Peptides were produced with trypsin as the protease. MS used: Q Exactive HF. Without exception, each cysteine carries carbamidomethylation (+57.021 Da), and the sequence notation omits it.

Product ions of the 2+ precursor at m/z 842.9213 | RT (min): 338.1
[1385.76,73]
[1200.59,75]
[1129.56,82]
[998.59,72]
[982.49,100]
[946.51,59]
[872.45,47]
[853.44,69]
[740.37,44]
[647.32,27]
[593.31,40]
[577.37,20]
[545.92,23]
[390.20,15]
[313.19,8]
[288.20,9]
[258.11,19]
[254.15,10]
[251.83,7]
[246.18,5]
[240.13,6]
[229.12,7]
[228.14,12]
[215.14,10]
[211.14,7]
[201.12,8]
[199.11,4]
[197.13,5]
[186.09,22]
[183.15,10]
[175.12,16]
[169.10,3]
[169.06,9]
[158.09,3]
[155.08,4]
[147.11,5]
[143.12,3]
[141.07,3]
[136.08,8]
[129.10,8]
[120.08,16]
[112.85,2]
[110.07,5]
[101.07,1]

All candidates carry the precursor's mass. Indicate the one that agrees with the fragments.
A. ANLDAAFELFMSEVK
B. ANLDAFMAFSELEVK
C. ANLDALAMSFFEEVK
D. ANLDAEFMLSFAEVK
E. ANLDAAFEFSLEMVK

A fits best.

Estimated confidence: 99%
Annotated peaks:
120.08: Imm-F
129.10: y1-18
147.11: y1
158.09: a2
169.06: b2-17
186.09: b2
201.12: LD-28 internal
228.14: NL internal
229.12: LD internal
246.18: y2
258.11: DAA internal
390.20: FEL internal
593.31: y5
740.37: y6
853.44: y7
982.49: y8
1129.56: y9
1200.59: y10